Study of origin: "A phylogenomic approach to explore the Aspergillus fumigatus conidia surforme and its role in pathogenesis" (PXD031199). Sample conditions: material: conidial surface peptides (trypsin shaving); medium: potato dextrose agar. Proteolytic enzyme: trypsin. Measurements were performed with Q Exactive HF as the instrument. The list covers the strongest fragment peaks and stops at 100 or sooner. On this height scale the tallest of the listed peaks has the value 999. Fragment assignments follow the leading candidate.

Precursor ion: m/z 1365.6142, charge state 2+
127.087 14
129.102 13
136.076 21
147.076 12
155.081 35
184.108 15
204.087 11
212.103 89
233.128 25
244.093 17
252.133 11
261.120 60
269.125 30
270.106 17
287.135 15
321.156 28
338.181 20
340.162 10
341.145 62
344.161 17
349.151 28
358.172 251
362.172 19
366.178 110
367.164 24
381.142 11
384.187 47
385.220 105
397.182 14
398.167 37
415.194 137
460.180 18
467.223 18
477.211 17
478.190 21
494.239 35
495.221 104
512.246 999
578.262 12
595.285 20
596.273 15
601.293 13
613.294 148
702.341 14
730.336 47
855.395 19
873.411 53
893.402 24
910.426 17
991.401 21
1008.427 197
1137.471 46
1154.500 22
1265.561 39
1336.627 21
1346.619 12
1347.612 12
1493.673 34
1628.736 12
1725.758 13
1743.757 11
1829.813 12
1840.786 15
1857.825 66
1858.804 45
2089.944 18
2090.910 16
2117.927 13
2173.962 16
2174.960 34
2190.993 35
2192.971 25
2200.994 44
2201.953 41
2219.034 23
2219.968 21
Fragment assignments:
147.076	y1+ +Q
261.120	y2+ +N
358.172	y3+ +P
415.194	y4+ +G
512.246	y5+ +P
613.294	y6+ +T
873.411	y8+ +PY
385.220	b3+ +RLD
601.293	b5+ +ES
730.336	b6+ +E
893.402	b7+ +Y
1008.427	b8+ +D
1137.471	b9+ +E
1265.561	b10+ +K
1493.673	b12+ +VE
1743.757	b14+ +YS
1857.825	b15+ +N
2117.927	b17+ +PY
244.093	y2-NH3+
340.162	y3-H2O+
341.145	y3-NH3+
397.182	y4-H2O+
398.167	y4-NH3+
495.221	y5-NH3+
595.285	y6-H2O+
596.273	y6-NH3+
855.395	y8-H2O+
991.401	b8-NH3+
1346.619	b11-H2O+
1347.612	b11-NH3+
1725.758	b14-H2O+
1840.786	b15-NH3+
2201.953	b18-NH3+
702.341	a6+
1829.813	a15+
2089.944	a17+
127.087	PG-CO internal
155.081	PG internal
184.108	NP-CO internal
212.103	NP internal
252.133	PGP internal
269.125	GPN internal
344.161	PYT-H2O internal
362.172	PYT internal
366.178	PGPN internal
136.076	immonium Y
Leading candidate: RLDESEYDEKVEYSNPYTPGPNQ - secure, 99%
PTMs: none | Chemical formula: C118H172N30O45 | Error: +1.7 ppm | Matched intensity: 82% | Cleavages seen: 16 of 22 | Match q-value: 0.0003 | Source protein: Conidial surface nicotinamide adenine dinucleotide glycohydrolase nadA (nadA, Q4WL81) | Location: 212-234 | Observed mass: 2729.214 Da